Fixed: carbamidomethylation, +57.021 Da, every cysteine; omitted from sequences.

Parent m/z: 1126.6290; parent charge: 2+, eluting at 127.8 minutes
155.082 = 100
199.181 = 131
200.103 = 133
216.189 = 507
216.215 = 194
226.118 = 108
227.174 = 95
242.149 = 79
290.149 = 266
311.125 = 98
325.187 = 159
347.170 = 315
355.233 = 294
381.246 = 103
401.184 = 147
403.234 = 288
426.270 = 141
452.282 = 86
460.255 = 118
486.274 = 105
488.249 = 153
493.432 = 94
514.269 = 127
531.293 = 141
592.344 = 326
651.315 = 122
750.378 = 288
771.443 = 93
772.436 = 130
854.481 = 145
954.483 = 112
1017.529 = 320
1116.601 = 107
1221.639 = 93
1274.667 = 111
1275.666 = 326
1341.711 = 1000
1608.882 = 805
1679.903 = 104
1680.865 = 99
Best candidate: LIQAFAPGIPQVYYVGFLAGK (high)
PTMs: none
Formula: C111H166N24O26
Error: +1.3 ppm
Backbone bonds with an ion: 10 of 20
Organism: Streptococcus mutans
Residues the ladder does not order: P7-I9, P10-Q11, Y14-V15, G16-K21
Fragment ions:
int. PG	155.08
a2	199.18
int. QA	200.10
int. PQ	226.12
b2	227.17
int. IQ	242.15
int. AFA	290.15
int. PQV	325.19
int. QAF	347.17
b3	355.23
b4	426.27
int. IQAF	460.26
int. PQVY	488.25
y6	592.34
int. PQVYY	651.32
int. PQVYYV	750.38
y8	854.48
y9	1017.53
y10	1116.60
y12	1341.71
y15	1608.88
y16	1679.90

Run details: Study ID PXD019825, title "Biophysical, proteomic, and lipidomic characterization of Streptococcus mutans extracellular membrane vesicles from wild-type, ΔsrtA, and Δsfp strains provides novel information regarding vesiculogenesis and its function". Taxon: Streptococcus mutans serotype C. Sample conditions: material: cytoplasmic membrane; medium: Terleckyj defined medium; genotype: sfp deletion. Proteolysis was carried out with trypsin. Recorded on Q Exactive HF.